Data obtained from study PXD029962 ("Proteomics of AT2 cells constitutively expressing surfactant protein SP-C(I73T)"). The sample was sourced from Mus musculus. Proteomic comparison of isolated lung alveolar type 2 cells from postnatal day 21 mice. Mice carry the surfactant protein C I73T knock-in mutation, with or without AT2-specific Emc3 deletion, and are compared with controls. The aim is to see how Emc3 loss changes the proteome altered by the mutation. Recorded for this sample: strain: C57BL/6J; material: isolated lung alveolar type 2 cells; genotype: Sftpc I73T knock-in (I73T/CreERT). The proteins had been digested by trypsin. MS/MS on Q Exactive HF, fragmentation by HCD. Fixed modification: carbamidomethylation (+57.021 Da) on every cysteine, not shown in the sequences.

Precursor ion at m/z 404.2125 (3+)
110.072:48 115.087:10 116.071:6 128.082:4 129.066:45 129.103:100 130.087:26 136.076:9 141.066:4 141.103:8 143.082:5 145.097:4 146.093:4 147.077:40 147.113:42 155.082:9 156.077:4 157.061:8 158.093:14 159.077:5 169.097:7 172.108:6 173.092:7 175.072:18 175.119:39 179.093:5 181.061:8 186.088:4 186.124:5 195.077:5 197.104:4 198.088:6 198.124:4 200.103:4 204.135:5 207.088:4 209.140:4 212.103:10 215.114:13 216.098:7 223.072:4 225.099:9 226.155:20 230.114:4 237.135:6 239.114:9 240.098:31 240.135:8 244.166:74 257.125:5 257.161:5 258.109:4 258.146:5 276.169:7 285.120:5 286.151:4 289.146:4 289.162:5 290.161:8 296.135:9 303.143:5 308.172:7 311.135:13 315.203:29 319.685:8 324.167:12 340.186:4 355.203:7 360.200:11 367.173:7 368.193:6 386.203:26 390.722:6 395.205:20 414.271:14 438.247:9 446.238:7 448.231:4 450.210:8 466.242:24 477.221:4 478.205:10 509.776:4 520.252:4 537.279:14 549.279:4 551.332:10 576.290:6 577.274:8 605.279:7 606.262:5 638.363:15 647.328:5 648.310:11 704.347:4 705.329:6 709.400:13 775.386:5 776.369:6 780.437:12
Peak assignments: {"147.113": "y1", "244.166": "y2", "315.203": "y3", "414.271": "y4", "551.332": "y5", "276.169": "y5^2", "638.363": "y6", "319.685": "y6^2", "709.400": "y7", "355.203": "y7^2", "780.437": "y8", "390.722": "y8^2", "175.072": "b2", "129.103": "y1-H2O", "130.087": "y1-NH3", "226.155": "y2-H2O", "446.238": "y9-NH3^2", "509.776": "y10-H2O^2", "157.061": "b2-H2O", "285.120": "b3-H2O", "147.077": "a2", "212.103": "internal AAS-H2O", "230.114": "internal AAS", "296.135": "internal ASH", "308.172": "internal HVA", "324.167": "internal SHV", "367.173": "internal AASH", "395.205": "internal ASHV", "110.072": "imm H"}
Proposed peptide: SSQQAASHVAPK
Assignment confidence: 99%
Next best: -
Mods: none; Molecular formula: C50H83N17O18; Cleavages seen: 9 of 11; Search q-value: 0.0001; Observed mass: 1209.616 Da; Order not shown by the fragments: none